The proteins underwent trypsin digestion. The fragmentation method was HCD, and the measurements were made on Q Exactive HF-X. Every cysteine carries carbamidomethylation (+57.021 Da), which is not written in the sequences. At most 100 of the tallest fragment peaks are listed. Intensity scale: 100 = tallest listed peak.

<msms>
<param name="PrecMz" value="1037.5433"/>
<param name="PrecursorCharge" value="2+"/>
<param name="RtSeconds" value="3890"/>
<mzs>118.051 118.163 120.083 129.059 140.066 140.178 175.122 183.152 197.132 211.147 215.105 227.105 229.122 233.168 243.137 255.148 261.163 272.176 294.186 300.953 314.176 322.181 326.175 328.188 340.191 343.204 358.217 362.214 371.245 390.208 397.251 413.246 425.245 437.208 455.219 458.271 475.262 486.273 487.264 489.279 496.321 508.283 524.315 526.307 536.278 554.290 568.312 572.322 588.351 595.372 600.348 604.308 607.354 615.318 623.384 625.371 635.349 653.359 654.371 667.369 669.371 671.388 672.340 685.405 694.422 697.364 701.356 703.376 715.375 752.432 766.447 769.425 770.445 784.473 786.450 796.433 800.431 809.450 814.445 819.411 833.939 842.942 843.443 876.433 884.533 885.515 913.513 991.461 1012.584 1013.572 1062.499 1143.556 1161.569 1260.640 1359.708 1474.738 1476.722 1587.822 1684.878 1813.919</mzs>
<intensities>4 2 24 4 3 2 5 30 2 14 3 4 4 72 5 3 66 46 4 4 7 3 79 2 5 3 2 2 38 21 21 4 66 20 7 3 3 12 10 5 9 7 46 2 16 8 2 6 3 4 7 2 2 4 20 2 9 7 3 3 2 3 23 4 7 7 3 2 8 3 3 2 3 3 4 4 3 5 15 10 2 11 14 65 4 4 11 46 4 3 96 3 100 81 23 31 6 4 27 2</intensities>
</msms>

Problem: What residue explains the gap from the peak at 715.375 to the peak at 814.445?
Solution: For a gap of 99.070, the match is valine (V), with residue mass 99.068.

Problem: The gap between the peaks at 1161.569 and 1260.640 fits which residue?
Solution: The residue mass of valine (V) is 99.068, which matches the gap of 99.071.

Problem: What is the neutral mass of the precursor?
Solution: 2073.072 Da. Working: subtract the proton mass 1.00728 from the m/z, then multiply by 2.

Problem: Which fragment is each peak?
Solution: 120.083 (imm F), 175.122 (y1), 183.152 (int PI-CO), 197.132 (int VP), 211.147 (int PI), 215.105 (int DV), 227.105 (int EP), 229.122 (int ID), 233.168 (a2), 243.137 (int LE), 255.148 (y2-NH3), 261.163 (b2), 272.176 (y2), 314.176 (int DVV), 322.181 (int LEP-H2O), 326.175 (int PID), 340.191 (int LEP), 362.214 (a3), 371.245 (y3), 390.208 (b3), 413.246 (int DVVV), 425.245 (int PIDV), 455.219 (int EPID), 486.273 (y4), 487.264 (b4), 524.315 (int PIDVV), 600.348 (b5), 615.318 (y5), 623.384 (int PIDVVV), 672.340 (y6), 697.364 (b6-H2O), 715.375 (b6), 786.450 (a7), 796.433 (b7-H2O), 814.445 (b7), 819.411 (y7), 833.939 (y16-H2O++), 842.942 (y16++), 843.443 (y16++ isotope), 876.433 (y8), 885.515 (a8), 913.513 (b8), 991.461 (y9), 1012.584 (b9), 1062.499 (y10), 1143.556 (y11-H2O), 1161.569 (y11), 1260.640 (y12), 1359.708 (y13), 1474.738 (y14), 1587.822 (y15), 1684.878 (y16), 1813.919 (y17)

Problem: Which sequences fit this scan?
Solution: FLEPIDVVVADGFGEDVPR [99%]

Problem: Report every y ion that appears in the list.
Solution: y1, y2, y3, y4, y5, y6, y7, y8, y9, y10, y11, y12, y13, y14, y15, y16 and y17.